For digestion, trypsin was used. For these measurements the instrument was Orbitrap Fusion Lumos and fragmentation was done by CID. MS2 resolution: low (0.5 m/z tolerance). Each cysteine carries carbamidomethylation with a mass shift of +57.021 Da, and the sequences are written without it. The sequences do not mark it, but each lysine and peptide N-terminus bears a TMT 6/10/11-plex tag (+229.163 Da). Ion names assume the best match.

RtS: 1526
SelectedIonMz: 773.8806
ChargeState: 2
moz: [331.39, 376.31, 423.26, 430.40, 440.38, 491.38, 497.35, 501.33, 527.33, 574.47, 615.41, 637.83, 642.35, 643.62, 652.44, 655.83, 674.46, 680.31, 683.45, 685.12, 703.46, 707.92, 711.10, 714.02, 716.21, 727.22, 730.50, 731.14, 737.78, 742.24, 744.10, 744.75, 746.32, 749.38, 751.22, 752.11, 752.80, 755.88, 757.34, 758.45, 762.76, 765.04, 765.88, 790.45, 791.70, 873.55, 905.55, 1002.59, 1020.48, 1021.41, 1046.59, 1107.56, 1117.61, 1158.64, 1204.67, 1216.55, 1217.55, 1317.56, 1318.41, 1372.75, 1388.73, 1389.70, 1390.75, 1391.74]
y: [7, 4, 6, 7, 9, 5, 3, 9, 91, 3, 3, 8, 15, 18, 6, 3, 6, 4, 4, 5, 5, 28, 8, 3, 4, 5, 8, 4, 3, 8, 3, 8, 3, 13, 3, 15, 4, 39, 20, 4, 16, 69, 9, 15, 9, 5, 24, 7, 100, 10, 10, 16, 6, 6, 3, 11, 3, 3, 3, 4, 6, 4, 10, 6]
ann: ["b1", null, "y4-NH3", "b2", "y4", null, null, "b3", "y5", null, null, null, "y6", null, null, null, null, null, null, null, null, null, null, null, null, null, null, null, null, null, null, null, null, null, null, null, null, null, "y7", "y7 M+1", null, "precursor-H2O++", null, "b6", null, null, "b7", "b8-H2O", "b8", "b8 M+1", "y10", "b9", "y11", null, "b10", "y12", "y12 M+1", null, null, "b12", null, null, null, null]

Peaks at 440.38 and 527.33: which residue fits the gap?
A gap of 86.95 fits serine (S), residue mass 87.03.

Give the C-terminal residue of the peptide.
The residue is arginine (R).

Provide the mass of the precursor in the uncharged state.
Applying (m/z − 1.00728) × 2 yields 1545.747 Da.

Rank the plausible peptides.
TVASSDDDSPPAR
Chance of being right: 99%

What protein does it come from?
B-cell CLL/lymphoma 9 protein (BCL9, O00512), residues 1031 to 1043.

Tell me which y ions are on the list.
y4, y5, y6, y7, y10, y11 and y12.